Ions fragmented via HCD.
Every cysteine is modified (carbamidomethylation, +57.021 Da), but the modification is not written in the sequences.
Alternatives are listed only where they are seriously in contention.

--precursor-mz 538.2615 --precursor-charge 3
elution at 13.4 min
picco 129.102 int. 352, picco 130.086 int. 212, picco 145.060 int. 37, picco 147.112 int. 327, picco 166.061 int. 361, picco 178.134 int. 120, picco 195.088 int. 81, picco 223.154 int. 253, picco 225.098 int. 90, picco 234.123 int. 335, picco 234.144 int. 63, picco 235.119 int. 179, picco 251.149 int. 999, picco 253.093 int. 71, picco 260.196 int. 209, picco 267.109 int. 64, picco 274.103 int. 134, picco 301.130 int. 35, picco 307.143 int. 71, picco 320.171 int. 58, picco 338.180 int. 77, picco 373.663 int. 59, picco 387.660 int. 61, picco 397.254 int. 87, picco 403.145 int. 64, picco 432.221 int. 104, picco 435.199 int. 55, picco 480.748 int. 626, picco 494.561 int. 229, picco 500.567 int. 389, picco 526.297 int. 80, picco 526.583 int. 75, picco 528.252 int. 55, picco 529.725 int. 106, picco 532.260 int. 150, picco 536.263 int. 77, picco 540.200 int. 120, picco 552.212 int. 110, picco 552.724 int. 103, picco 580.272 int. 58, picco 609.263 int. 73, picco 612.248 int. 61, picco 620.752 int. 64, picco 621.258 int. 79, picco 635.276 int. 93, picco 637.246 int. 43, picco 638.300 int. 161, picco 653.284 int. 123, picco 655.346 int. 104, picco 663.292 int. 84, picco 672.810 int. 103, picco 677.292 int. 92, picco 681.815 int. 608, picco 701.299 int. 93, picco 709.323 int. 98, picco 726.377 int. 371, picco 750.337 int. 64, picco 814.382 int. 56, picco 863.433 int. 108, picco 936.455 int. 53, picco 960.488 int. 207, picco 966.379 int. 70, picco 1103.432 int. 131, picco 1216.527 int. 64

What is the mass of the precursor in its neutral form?
1611.763 Da, which is the difference m/z − 1.00728 multiplied by 3.

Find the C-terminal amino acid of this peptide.
Lysine, i.e. K.

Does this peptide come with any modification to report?
No, there is none to report.

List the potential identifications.
LHSGEEPHAEEHLK (99%)

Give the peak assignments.
  129.102 y1-H2O
  130.086 y1-NH3
  145.060 internal SG
  147.112 y1
  223.154 a2
  225.098 internal HS
  235.119 internal PH
  251.149 b2
  260.196 y2
  267.109 internal EH
  274.103 internal SGE
  320.171 b3-H2O
  338.180 b3
  397.254 y3
  403.145 internal SGEE
  432.221 y7++
  435.199 b8-H2O++
  480.748 y8++
  500.567 y13+++
  526.297 y4
  532.260 precursor-H2O+++
  536.263 y9-H2O++
  635.276 b6-H2O
  638.300 y11++
  653.284 b6
  655.346 y5
  672.810 y12-H2O++
  677.292 b12++
  681.815 y12++
  701.299 internal PHAEEH
  726.377 y6
  750.337 b7
  863.433 y7
  960.488 y8
  1216.527 b11